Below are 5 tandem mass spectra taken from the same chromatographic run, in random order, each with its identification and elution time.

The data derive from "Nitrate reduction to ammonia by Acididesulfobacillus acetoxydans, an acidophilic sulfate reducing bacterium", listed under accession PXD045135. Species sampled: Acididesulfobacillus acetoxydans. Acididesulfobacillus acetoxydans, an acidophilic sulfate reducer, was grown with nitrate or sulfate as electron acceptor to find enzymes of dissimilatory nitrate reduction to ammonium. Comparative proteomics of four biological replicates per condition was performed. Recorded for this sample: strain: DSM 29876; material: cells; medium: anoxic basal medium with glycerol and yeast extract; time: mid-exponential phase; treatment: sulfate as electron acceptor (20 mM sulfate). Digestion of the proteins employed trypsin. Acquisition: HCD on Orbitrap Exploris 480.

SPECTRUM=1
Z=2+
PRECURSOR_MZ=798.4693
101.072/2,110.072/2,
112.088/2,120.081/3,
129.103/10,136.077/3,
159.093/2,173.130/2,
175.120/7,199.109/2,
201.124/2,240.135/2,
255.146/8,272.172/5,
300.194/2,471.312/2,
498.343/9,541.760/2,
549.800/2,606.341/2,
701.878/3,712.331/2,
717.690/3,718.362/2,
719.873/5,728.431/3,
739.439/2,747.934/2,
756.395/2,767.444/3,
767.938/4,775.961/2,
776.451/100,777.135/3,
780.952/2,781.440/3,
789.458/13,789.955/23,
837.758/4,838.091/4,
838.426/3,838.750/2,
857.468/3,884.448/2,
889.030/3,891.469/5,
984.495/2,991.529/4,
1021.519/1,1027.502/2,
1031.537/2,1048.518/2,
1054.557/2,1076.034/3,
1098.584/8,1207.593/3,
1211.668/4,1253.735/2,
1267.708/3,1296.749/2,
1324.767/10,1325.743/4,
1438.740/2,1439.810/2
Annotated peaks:
175.120 y1 +R
272.172 y2 +P
498.343 y4 +LL
728.431 y6 +TE
857.468 y7 +E
747.934 y13^2
199.109 b2 +TP
739.439 b7
1098.584 b10 +ETE
549.800 b10^2
1211.668 b11 +L
606.341 b11^2
1324.767 b12 +L
255.146 y2-NH3
1267.708 y11-NH3
789.458 parent-H2O^2
789.955 parent-NH3^2
112.088 immonium R-NH3
Interpretation: TPLGTLRETELLPR
Confidence: secure
Elution time: 33.4 minutes

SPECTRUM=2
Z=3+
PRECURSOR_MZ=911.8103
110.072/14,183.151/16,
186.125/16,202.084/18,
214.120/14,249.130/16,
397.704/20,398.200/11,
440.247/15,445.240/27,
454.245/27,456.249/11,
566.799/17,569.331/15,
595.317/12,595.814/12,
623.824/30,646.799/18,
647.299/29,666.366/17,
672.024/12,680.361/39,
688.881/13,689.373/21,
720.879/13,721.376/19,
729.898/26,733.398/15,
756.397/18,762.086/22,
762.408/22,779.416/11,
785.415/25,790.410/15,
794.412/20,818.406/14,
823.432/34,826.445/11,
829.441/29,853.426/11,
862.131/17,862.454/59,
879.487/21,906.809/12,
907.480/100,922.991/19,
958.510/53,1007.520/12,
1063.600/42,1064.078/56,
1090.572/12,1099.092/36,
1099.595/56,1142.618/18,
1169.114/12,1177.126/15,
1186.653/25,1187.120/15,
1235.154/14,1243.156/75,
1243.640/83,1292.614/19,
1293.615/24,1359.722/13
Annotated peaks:
249.130 y2 +VM
818.406 y8
397.704 b7^2
907.480 b8 +L
454.245 b8^2
566.799 b10^2 +PQ
595.317 b11^2 +G
623.824 b12^2 +G
1359.722 b13 +I
680.361 b13^2
729.898 b14^2 +V
794.412 b15^2 +E
922.991 b17^2 +KE
958.510 b18^2 +A
1063.600 b20^2 +PI
1099.092 b21^2 +A
1142.618 b22^2 +S
1243.156 b24^2 +SN
445.240 b8-H2O^2
720.879 b14-H2O^2
721.376 b14-NH3^2
785.415 b15-H2O^2
1090.572 b21-NH3^2
1177.126 b23-H2O^2
879.487 a8
186.125 int(NV-CO)
202.084 int(SN)
214.120 int(NV)
456.249 int(PIASS)
110.072 immonium H
595.814 b11^2+i
1099.595 b21^2+i
Interpretation: HTRPSQSLPQGGIVEKEAPIASSNVM
Confidence: secure
Elution time: 22.0 minutes

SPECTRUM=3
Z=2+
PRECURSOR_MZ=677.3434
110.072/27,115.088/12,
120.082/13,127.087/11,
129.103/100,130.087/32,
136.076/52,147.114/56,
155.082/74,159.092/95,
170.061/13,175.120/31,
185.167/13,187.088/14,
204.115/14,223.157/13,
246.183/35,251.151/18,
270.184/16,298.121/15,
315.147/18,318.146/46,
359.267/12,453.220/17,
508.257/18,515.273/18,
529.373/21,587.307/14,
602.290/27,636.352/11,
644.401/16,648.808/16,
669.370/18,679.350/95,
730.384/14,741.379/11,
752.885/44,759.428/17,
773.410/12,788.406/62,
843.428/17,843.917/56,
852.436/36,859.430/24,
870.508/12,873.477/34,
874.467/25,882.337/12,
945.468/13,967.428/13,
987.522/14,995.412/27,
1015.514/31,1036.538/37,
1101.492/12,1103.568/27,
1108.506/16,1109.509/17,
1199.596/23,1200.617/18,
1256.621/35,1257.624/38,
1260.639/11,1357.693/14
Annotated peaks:
147.114 y1 +K
246.183 y2 +V
359.267 y3 +I
529.373 y5 +GL
644.401 y6 +D
759.428 y7 +D
873.477 y8 +N
1036.538 y9 +Y
1199.596 y10 +Y
1256.621 y11 +G
155.082 b2 +PG
318.146 b3 +Y
882.337 b8
995.412 b9 +L
1108.506 b10 +I
129.103 y1-H2O
130.087 y1-NH3
127.087 a2
136.076 immonium Y
1109.509 b10+i
1257.624 y11+i
Interpretation: PGYYNDDGLIVK
Confidence: secure
Elution time: 23.2 minutes

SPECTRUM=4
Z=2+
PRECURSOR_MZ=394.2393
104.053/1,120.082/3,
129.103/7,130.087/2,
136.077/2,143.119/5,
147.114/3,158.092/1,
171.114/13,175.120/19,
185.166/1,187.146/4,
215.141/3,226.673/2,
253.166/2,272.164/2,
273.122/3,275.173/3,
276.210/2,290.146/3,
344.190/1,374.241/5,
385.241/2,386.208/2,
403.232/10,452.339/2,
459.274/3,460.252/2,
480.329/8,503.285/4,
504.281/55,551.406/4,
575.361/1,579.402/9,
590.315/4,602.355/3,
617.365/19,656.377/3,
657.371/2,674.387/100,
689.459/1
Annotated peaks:
175.120 y1 +R
290.146 y2 +D
403.232 y3 +L
504.281 y4 +T
617.365 y5 +I
674.387 y6 +G
171.114 b2 +IG
158.092 y1-NH3
273.122 y2-NH3
386.208 y3-NH3
656.377 y6-H2O
143.119 a2
187.146 int(IT-CO)
215.141 int(IT)
272.164 int(GIT)
Interpretation: IGITLDR
Confidence: probable
Also possible: LGLTQQK [outside chance]
Another sequence also explains some of the peaks.
Elution time: 19.1 minutes

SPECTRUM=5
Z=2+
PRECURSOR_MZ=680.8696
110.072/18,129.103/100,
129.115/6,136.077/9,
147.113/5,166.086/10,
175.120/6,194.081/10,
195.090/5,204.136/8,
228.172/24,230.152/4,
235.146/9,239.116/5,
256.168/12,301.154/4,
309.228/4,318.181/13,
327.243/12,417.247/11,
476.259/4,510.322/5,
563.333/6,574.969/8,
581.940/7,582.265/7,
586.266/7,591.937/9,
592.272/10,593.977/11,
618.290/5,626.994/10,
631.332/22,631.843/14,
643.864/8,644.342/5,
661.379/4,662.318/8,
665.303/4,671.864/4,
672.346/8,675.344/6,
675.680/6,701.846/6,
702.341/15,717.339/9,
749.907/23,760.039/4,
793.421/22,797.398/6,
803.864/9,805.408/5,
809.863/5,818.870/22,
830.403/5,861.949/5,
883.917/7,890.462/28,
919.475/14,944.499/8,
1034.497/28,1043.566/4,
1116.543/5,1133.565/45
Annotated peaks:
147.113 y1 +K
204.136 y2 +G
318.181 y3 +N
417.247 y4 +V
661.379 y6 +MI
919.475 y9 +GSN
1034.497 y10 +D
1133.565 y11 +V
631.332 y12^2 +K
228.172 b2 +VK
327.243 b3 +V
944.499 b9
1043.566 b10 +V
129.103 y1-H2O
301.154 y3-NH3
644.342 y6-NH3
1116.543 y11-NH3
309.228 b3-H2O
671.864 parent-H2O^2
672.346 parent-NH3^2
Interpretation: VKVDGSNMIVNGK
Confidence: secure
Elution time: 12.9 minutes